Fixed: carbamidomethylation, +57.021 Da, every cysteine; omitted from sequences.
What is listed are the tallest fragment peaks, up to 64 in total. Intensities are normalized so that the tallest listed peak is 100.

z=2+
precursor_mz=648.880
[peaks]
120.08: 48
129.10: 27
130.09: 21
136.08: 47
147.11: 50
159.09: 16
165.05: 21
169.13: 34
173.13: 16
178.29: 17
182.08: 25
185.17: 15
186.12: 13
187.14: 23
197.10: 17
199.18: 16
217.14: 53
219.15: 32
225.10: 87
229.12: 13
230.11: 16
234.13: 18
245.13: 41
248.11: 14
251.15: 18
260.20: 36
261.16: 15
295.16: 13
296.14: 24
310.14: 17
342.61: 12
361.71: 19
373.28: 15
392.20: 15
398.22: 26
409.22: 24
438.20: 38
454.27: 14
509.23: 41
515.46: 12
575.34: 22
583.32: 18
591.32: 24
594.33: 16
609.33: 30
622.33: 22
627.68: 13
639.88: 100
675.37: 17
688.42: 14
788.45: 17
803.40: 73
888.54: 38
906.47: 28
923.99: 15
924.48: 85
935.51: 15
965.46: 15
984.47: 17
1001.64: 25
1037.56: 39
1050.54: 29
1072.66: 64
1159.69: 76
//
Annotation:
147.11	y1
260.20	y2
373.28	y3
575.34	y5
688.42	y6
888.54	y8
1001.64	y9
1072.66	y10
1159.69	y11
225.10	b2
296.14	b3
409.22	b4
609.33	b6
361.71	b7++
924.48	b9
1037.56	b10
129.10	y1-H2O
130.09	y1-NH3
591.32	b6-H2O
906.47	b9-H2O
197.10	a2
639.88	p-H2O++
229.12	int. DI
Peptide: HSALSLISDILK [99%]
Matched intensity: 48% | Bonds covered: 9 of 11 | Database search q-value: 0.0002 | Protein: Nucleolar pre-ribosomal-associated protein 1 (Urb1, Q571H0) | Protein's organism: Mus musculus | Measured neutral mass: 1295.745 Da | Order not shown by the fragments: S5-L6, S8-D9

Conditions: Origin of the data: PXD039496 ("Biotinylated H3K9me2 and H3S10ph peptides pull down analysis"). Sample source (organism): Mus musculus. Conditions of this sample: strain: EGFP-SSC cell line; material: spermatogonial stem cell lysate; treatment: H3K9me2 peptide bait; time: 48 h differentiation co-culture; extract: biotin-streptavidin peptide pull-down, on-bead digest. The enzyme used for digestion was trypsin. Which instrument? Orbitrap Fusion Lumos. The peak lists were processed by MaxQuant, which moves fragments of known charge to their 1+ m/z.